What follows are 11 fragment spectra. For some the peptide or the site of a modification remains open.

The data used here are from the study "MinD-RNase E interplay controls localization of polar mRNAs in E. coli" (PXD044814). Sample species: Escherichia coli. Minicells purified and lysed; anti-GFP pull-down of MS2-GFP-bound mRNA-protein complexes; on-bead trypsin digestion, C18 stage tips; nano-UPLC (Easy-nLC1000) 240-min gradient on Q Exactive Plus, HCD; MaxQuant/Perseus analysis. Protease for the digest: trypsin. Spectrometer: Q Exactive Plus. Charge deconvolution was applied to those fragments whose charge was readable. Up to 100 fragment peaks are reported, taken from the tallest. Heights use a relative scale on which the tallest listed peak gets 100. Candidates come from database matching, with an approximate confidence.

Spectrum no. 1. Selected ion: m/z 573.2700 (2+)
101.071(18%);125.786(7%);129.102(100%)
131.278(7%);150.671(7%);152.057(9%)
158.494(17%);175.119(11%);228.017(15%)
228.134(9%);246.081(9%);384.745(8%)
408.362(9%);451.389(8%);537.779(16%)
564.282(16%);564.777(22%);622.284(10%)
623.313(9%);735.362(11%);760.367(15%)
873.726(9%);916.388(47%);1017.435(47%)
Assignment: KTYMSDC(cam)LK
Match confidence: good
PTMs: carbamidomethylation on C7
Backbone bonds with an ion: 3 of 8
Source protein: Phosphate starvation-inducible protein PsiF (psiF, P0AFM4)
Position in protein: 51-59
Measured neutral mass: 1144.525 Da
Order taken from the database: Y3-M4, S5-K9
Annotated peaks: {"129.102": "y1-H2O", "622.284": "y5", "916.388": "y7", "1017.435": "y8"}

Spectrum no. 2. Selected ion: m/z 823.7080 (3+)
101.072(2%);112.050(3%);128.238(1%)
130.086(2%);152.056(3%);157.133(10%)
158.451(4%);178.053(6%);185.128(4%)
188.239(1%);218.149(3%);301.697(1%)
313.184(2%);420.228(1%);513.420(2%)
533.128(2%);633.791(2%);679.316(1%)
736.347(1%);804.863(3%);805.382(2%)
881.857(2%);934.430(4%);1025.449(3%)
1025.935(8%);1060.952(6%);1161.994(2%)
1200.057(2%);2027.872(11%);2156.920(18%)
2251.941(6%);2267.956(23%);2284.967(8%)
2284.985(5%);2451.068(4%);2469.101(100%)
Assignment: ALQEC(cam)MQHNFSVFREGDAMAK
Match confidence: good
PTMs: carbamidomethylation on C5
Backbone bonds with an ion: 9 of 20
Source protein: Succinate dehydrogenase flavoprotein subunit (sdhA, P0AC43)
Position in protein: 462-482
Measured neutral mass: 2468.102 Da
Order taken from the database: A1-L2, M6-H8, N9-D17
Annotated peaks: {"101.072": "immonium Q", "130.086": "y1-NH3", "157.133": "a2", "185.128": "b2", "218.149": "y2", "313.184": "b3", "420.228": "y4", "736.347": "y13++", "934.430": "y16++", "1025.449": "b17++", "1060.952": "b18++", "1161.994": "b20++", "2027.872": "y17", "2156.920": "y18", "2251.941": "b19", "2267.956": "y19-NH3", "2284.985": "y19", "2469.101": "p"}

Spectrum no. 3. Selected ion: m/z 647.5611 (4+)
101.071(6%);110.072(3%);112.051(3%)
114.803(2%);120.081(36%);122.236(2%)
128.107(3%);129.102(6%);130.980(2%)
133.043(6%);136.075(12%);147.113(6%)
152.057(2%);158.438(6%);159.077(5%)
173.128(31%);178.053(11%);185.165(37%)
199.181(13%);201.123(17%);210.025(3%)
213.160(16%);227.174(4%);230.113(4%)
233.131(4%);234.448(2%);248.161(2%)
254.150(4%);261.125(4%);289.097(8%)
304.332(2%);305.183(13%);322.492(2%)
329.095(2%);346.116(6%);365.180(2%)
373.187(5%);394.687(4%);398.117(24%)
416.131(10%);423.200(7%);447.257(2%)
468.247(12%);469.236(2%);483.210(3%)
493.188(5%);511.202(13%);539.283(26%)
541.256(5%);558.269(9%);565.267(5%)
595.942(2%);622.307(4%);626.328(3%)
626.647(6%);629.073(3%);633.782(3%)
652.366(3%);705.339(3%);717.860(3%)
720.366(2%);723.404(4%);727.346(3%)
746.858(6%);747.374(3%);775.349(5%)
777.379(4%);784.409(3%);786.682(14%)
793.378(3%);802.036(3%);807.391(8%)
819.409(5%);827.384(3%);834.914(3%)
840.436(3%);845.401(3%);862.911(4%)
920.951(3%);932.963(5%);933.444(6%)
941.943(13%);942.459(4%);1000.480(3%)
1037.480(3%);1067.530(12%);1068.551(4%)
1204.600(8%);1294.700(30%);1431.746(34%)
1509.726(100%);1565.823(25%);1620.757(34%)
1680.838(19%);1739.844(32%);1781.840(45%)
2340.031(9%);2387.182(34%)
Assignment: VIC(cam)QGFTGSQGTFHSEQAIAYGTK
Match confidence: firm
PTMs: carbamidomethylation on C3
Backbone bonds with an ion: 17 of 23
Source protein: Succinate--CoA ligase [ADP-forming] subunit alpha (sucD, P0AGF1)
Position in protein: 11-34
Measured neutral mass: 2586.215 Da
Order taken from the database: V1-I2, Q4-G5, G11-F13, S15-Q17
Annotated peaks: {"101.071": "immonium Q", "110.072": "immonium H", "120.081": "immonium F", "129.102": "y1-H2O", "133.043": "immonium C(cam)", "136.075": "immonium Y", "147.113": "y1", "159.077": "int. TG", "185.165": "a2", "213.160": "b2", "248.161": "y2", "289.097": "int. C(cam)Q", "305.183": "y3", "346.116": "int. C(cam)QG", "373.187": "b3", "468.247": "y4", "493.188": "int. C(cam)QGF", "539.283": "y5", "558.269": "b5", "652.366": "y6", "705.339": "b6", "717.860": "y13-H2O++", "723.404": "y7", "746.858": "y14-NH3++", "819.409": "y15++", "845.401": "b8-H2O", "862.911": "y16++", "932.963": "y18-H2O++", "933.444": "y18-NH3++", "941.943": "y18++", "1067.530": "y10", "1204.600": "y11", "1509.726": "y14", "1620.757": "y15-NH3", "1781.840": "y17", "2340.031": "b22"}

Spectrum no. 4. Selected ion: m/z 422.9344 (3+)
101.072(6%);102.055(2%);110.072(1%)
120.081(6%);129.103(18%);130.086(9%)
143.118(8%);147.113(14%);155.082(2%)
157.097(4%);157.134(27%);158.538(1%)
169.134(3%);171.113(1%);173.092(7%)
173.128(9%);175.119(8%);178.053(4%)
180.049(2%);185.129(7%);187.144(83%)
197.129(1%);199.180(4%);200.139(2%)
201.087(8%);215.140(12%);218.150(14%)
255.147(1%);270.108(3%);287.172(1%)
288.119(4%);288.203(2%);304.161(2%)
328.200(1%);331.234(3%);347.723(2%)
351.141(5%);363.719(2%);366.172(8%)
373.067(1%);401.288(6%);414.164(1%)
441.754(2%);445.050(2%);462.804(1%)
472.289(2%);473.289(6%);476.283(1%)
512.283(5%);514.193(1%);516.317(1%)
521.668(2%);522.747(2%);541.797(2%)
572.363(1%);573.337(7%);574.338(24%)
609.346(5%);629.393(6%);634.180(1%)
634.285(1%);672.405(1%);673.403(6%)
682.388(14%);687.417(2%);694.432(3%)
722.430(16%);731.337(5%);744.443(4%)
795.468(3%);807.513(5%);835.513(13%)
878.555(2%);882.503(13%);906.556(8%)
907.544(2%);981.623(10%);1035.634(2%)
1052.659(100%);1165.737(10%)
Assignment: TLAGPRGGLILAK
Match confidence: firm
PTMs: none
Backbone bonds with an ion: 7 of 12
Source protein: Serine hydroxymethyltransferase (glyA, Q8XA55)
Position in protein: 230-242
Measured neutral mass: 1265.781 Da
Order taken from the database: P5-I10
Annotated peaks: {"129.103": "y1-H2O", "130.086": "y1-NH3", "143.118": "int. GL-CO", "147.113": "y1", "155.082": "int. GP", "157.134": "int. LA-CO", "171.113": "int. GL", "185.129": "int. LA", "187.144": "a2", "197.129": "b2-H2O", "200.139": "y2-H2O", "215.140": "b2", "218.150": "y2", "331.234": "y3", "462.804": "y9++", "516.317": "b11-H2O++", "981.623": "y10", "1035.634": "y11-NH3", "1052.659": "y11", "1165.737": "y12"}

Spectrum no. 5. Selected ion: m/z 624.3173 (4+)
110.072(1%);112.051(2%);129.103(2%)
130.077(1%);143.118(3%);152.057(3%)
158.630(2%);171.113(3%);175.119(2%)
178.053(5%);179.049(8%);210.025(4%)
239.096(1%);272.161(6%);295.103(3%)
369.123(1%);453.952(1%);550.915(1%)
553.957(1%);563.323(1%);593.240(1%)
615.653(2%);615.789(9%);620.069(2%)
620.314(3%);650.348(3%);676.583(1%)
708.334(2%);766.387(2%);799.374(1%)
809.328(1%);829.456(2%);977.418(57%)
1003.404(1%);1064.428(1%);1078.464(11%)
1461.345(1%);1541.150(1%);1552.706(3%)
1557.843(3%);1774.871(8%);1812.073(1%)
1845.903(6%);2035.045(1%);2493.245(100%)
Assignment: AM(ox)DRILILHADHEQNASTSTVR
Match confidence: good
PTMs: oxidation on M2
Backbone bonds with an ion: 8 of 21
Source protein: Citrate synthase (gltA, P0ABH7)
Position in protein: 219-240
Measured neutral mass: 2493.240 Da
Order taken from the database: A1-I7, A10-E13, N15-A16, T18-V21
Annotated peaks: {"110.072": "immonium H", "175.119": "y1", "553.957": "b14+++", "563.323": "y5", "620.069": "p-NH3++++", "650.348": "y6", "708.334": "y13++", "766.387": "b13++", "829.456": "b7", "1552.706": "y14"}

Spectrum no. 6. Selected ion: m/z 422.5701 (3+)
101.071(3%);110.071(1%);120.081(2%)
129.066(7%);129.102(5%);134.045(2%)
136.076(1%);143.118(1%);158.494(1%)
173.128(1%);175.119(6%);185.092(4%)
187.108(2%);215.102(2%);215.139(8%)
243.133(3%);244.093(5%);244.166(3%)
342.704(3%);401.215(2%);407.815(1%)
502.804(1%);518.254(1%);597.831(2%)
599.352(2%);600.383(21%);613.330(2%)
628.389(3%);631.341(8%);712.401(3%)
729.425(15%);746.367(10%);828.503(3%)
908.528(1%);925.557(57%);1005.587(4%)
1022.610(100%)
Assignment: AGDPPSIPLSRR
Match confidence: firm
PTMs: none
Backbone bonds with an ion: 7 of 11
Source protein: tRNA uridine 5-carboxymethylaminomethyl modification enzyme MnmG (mnmG, Q8XAY0)
Position in protein: 175-186
Measured neutral mass: 1264.688 Da
Order taken from the database: S6-I7, P8-R11
Annotated peaks: {"101.071": "a2", "129.066": "b2", "175.119": "y1", "185.092": "int. PS", "244.093": "b3", "502.804": "y9-H2O++", "597.831": "y11++", "628.389": "y5", "828.503": "y7", "908.528": "y8-NH3", "925.557": "y8", "1005.587": "y9-NH3", "1022.610": "y9"}

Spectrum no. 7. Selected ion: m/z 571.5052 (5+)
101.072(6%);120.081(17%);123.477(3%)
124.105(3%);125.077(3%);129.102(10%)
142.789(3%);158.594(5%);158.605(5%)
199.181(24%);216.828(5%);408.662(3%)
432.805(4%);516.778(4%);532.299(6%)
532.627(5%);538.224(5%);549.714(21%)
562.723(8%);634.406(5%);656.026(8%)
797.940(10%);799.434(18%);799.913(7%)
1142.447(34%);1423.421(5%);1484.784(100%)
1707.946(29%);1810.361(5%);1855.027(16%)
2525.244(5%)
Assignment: GASKGEGLGNQFLTNIRETEAIGHVVR
Match confidence: tentative
Measured neutral mass: 2852.490 Da
Annotated peaks: {"101.072": "a2", "120.081": "immonium F", "532.299": "y14+++", "797.940": "y14++", "1707.946": "y15", "1855.027": "y16"}

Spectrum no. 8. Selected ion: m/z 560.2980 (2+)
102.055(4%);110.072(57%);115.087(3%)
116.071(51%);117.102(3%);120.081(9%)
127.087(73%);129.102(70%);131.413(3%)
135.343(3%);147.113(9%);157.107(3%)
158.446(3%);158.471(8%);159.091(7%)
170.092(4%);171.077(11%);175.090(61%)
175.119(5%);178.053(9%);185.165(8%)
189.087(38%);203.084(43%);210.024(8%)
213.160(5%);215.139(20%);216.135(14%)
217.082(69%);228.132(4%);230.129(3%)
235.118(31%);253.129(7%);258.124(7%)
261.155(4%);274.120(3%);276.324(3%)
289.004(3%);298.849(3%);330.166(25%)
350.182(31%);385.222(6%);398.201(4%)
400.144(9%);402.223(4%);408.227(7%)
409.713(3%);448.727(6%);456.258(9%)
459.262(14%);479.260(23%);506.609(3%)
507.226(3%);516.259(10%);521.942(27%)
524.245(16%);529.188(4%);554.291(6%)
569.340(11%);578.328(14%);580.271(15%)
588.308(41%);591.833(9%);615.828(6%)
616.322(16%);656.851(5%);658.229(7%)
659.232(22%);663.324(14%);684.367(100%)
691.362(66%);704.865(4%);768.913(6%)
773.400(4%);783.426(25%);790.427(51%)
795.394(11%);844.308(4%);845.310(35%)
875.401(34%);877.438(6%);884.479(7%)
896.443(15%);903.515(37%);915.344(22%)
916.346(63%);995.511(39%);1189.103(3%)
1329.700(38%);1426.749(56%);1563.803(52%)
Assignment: SELVSNELTK
Match confidence: firm
PTMs: none
Backbone bonds with an ion: 4 of 9
Source protein: Protein translocase subunit SecA (secA, Q8X996)
Position in protein: 462-471
Measured neutral mass: 1118.581 Da
Order taken from the database: S1-E2, S5-T9
Annotated peaks: {"102.055": "immonium E", "129.102": "y1-H2O", "147.113": "y1", "189.087": "a2", "217.082": "b2", "330.166": "b3", "691.362": "y6", "773.400": "y7-NH3", "790.427": "y7", "903.515": "y8"}

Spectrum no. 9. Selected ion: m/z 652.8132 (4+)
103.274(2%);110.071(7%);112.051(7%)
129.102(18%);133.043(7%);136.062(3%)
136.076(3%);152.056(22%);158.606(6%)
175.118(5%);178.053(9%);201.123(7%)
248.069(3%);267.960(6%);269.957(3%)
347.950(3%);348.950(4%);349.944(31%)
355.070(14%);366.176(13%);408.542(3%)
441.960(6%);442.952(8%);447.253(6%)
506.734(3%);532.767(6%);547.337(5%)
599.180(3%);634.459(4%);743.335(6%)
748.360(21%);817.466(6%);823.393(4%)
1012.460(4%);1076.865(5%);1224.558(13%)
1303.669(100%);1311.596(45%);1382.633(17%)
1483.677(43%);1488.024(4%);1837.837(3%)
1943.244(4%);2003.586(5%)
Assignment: DIHPKYEEITASC(cam)SC(cam)GNVMKIR
Match confidence: good
PTMs: carbamidomethylation on C13 and carbamidomethylation on C15
Backbone bonds with an ion: 10 of 21
Source protein: Large ribosomal subunit protein bL31 (rpmE, P0A7N0)
Position in protein: 4-25
Measured neutral mass: 2607.224 Da
Order taken from the database: D1-H3, P4-E8, S14-C15, G16-V18, M19-I21
Annotated peaks: {"110.071": "immonium H", "133.043": "immonium C(cam)", "136.076": "immonium Y", "175.118": "y1", "201.123": "a2", "248.069": "int. SC(cam)", "366.176": "b3", "506.734": "b8++", "532.767": "y9++", "547.337": "y4", "748.360": "y19+++", "817.466": "y7", "1012.460": "b8", "1224.558": "y10", "1311.596": "y11", "1382.633": "y12", "1483.677": "y13", "1837.837": "y16-NH3"}

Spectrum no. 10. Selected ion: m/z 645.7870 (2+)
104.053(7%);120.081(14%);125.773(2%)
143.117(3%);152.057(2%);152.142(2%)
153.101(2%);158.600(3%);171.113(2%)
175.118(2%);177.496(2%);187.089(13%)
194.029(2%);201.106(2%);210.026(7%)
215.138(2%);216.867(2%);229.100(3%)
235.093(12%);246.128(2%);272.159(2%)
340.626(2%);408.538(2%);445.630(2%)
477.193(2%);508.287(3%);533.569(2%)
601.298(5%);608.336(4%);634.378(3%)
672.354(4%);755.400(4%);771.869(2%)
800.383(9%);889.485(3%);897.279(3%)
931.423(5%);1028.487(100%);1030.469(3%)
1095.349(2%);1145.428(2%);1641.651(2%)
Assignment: MMPMEYVFSR
Match confidence: firm
PTMs: none
Backbone bonds with an ion: 5 of 9
Source protein: Chemotaxis protein CheA (cheA, P07363)
Position in protein: 326-335
Measured neutral mass: 1289.559 Da
Order taken from the database: E5-Y6, V7-S9
Annotated peaks: {"104.053": "immonium M", "120.081": "immonium F", "175.118": "y1", "201.106": "int. MP-CO", "229.100": "int. MP", "235.093": "a2", "508.287": "y4", "800.383": "y6", "931.423": "y7", "1028.487": "y8"}

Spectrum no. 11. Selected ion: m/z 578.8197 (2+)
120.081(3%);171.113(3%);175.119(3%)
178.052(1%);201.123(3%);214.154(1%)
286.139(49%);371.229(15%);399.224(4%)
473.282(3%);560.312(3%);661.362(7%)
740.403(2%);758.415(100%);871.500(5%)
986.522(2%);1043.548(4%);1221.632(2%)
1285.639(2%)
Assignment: LGDLPTSGQIR
Match confidence: firm
PTMs: none
Backbone bonds with an ion: 8 of 10
Source protein: DNA-directed RNA polymerase subunit beta (rpoB, P0A8V4)
Position in protein: 1201-1211
Measured neutral mass: 1155.625 Da
Order taken from the database: G8-I10
Annotated peaks: {"171.113": "b2", "175.119": "y1", "286.139": "b3", "371.229": "a4", "399.224": "b4", "473.282": "y4", "560.312": "y5", "661.362": "y6", "740.403": "y7-H2O", "758.415": "y7", "871.500": "y8", "986.522": "y9", "1043.548": "y10"}